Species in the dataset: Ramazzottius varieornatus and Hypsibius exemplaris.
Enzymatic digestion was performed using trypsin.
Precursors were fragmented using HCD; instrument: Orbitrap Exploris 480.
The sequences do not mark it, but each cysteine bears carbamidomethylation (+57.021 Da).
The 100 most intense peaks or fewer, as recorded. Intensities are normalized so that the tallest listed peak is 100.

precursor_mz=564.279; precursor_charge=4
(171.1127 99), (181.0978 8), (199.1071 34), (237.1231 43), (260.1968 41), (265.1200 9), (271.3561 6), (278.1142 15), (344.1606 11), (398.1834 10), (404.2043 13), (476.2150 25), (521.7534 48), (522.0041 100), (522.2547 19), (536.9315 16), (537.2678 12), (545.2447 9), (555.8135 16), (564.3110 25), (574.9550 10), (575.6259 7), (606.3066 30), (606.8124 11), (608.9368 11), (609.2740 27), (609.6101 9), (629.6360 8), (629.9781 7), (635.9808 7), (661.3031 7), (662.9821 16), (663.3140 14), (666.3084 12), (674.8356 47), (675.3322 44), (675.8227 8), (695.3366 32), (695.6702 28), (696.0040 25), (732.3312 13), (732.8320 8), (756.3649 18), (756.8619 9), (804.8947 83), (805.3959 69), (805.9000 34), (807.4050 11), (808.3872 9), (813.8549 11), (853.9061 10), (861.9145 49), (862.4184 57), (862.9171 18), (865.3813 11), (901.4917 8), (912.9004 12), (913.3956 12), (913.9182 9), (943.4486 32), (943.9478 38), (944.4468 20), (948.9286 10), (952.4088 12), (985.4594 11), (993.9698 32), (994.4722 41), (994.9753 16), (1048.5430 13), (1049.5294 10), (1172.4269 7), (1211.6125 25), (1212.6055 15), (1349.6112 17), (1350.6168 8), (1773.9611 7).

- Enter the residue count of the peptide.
  18 residues.

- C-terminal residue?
  Lysine (K).

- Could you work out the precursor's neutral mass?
  From (m/z − 1.00728) × 4 we get 2253.087 Da.

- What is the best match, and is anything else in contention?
  VAPTYNPYHYYERNPELK
Match confidence: 0.99

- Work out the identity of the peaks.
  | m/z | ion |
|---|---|
| 171.1127 | b2 |
| 181.0978 | int. PT-H2O |
| 199.1071 | int. PT |
| 237.1231 | int. TY-CO |
| 260.1968 | y2 |
| 265.1200 | int. TY |
| 278.1142 | int. YN |
| 398.1834 | int. PYH |
| 476.2150 | int. PTYN |
| 521.7534 | y16++++ |
| 522.0041 | y16++++ 13C |
| 522.2547 | y16++++ 13C2 |
| 536.9315 | y12+++ |
| 537.2678 | y12+++ 13C |
| 606.3066 | y9++ |
| 606.8124 | y9++ 13C |
| 662.9821 | y15+++ |
| 663.3140 | y15+++ 13C |
| 674.8356 | y10++ |
| 675.3322 | y10++ 13C |
| 695.3366 | y16+++ |
| 695.6702 | y16+++ 13C |
| 696.0040 | y16+++ 13C2 |
| 756.3649 | y11++ |
| 756.8619 | y11++ 13C |
| 804.8947 | y12++ |
| 805.3959 | y12++ 13C |
| 805.9000 | y12++ 13C2 |
| 861.9145 | y13++ |
| 862.4184 | y13++ 13C |
| 862.9171 | y13++ 13C2 |
| 943.4486 | y14++ |
| 943.9478 | y14++ 13C |
| 944.4468 | y14++ 13C2 |
| 985.4594 | y15-NH3++ |
| 993.9698 | y15++ |
| 994.4722 | y15++ 13C |
| 994.9753 | y15++ 13C2 |
| 1048.5430 | y8 |
| 1211.6125 | y9 |
| 1212.6055 | y9 13C |